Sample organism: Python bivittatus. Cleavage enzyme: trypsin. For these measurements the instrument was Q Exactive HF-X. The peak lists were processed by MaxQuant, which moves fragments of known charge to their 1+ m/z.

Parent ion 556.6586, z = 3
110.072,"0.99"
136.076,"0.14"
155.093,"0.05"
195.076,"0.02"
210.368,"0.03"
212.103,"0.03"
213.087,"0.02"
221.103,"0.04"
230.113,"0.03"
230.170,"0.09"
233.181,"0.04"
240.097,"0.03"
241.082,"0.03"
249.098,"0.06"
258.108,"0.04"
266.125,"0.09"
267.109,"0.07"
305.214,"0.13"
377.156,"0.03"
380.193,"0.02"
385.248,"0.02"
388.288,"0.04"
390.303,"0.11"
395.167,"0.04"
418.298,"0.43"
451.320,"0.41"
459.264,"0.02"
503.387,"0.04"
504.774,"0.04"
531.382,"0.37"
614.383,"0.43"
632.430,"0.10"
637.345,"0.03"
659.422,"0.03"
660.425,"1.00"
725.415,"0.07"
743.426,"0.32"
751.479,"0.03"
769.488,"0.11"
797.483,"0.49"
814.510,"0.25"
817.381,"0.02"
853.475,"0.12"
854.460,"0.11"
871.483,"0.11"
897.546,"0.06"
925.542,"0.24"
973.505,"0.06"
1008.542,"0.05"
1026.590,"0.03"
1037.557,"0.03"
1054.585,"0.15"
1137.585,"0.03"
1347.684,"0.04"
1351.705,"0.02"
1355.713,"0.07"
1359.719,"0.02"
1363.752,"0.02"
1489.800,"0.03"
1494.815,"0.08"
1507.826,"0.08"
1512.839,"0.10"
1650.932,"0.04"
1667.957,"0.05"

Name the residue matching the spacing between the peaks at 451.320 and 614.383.
The observed gap, 163.063, agrees with the residue mass of tyrosine (Y), 163.063.

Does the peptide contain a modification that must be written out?
Yes. Reportable: a TMTpro tag on the N-terminus and a TMTpro tag on K8.

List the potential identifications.
[TMTpro]-LIEHQEYK[TMTpro]
Confidence: very strong

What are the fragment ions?
m/z 660.425: b3
m/z 110.072: imm H
m/z 797.483: b4
m/z 614.383: y2
m/z 418.298: b1
m/z 451.320: y1
m/z 531.382: b2
m/z 743.426: y3
m/z 925.542: b5
m/z 1054.585: b6
m/z 136.076: imm Y
m/z 305.214: intact tag
m/z 853.475: y4-H2O
m/z 871.483: y4
m/z 769.488: a4
m/z 854.460: y4-NH3
m/z 390.303: a1
m/z 632.430: a3
m/z 266.125: internal HQ
m/z 725.415: y3-H2O
m/z 267.109: internal EH
m/z 249.098: internal EH-H2O
m/z 897.546: a5
m/z 1008.542: y5
m/z 1667.957: parent
m/z 503.387: a2
m/z 258.108: internal QE
m/z 504.774: y5++
m/z 395.167: internal EHQ
m/z 230.113: internal QE-CO
m/z 1026.590: a6
m/z 240.097: internal QE-H2O
m/z 1037.557: b6-NH3
m/z 377.156: internal EHQ-H2O
m/z 1137.585: y6
m/z 380.193: internal IEH

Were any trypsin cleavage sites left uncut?
No, none.